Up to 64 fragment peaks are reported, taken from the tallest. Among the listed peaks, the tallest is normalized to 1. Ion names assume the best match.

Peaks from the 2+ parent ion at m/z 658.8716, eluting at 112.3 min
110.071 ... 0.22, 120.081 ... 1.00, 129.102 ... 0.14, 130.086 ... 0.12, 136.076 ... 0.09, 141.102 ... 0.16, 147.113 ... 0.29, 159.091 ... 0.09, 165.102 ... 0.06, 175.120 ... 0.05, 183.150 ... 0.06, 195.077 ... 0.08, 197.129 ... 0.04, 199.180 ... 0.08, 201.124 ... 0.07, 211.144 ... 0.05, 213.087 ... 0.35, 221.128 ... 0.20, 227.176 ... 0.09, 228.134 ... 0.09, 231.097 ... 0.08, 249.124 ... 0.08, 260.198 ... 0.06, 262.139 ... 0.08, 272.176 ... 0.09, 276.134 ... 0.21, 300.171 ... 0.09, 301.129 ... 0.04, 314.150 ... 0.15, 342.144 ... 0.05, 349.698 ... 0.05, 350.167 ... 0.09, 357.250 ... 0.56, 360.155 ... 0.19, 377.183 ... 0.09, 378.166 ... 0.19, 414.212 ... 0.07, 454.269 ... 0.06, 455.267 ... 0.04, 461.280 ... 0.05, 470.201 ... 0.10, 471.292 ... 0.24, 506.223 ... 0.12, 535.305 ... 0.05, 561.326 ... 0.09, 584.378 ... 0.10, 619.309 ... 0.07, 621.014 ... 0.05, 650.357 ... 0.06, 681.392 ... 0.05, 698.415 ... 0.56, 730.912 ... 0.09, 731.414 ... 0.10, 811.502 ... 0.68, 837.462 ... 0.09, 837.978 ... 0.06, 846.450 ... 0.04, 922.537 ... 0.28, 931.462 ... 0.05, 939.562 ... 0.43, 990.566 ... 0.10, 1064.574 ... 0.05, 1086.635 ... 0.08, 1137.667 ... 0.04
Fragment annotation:
120.081: immonium F
129.102: y1-H2O
130.086: y1-NH3
147.113: y1
183.150: int(PL-CO)
211.144: int(PL)
213.087: b2-H2O
221.128: int(TF-CO)
228.134: int(IN)
231.097: b2
249.124: int(TF)
260.198: y2
276.134: int(FQ)
350.167: a3
357.250: y3
360.155: b3-H2O
377.183: int(TFQ)
378.166: b3
454.269: y4-NH3
471.292: y4
506.223: b4
535.305: y9-NH3^2
584.378: y5
619.309: b5
650.357: precursor-NH3^2
681.392: y6-NH3
698.415: y6
811.502: y7
922.537: y8-NH3
939.562: y8
1086.635: y9
Ranking:
1. (ac)-STFQINLNPLK	90%
Modifications: acetylation on the N-terminus; Molecular formula: C60H97N15O18; Error: +11.4 ppm; Bond coverage: 9 of 10; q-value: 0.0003; Neutral mass: 1315.729 Da; Order not shown by the fragments: S1-T2

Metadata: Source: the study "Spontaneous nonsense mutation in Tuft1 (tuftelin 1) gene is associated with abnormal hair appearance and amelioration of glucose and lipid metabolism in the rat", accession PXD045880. This sample is of Rattus norvegicus origin. The sample: strain: BXH6 recombinant inbred; material: liver; genotype: wild type. The digestion used trypsin. The instrument in this experiment was Orbitrap Exploris 480; ions were fragmented by HCD.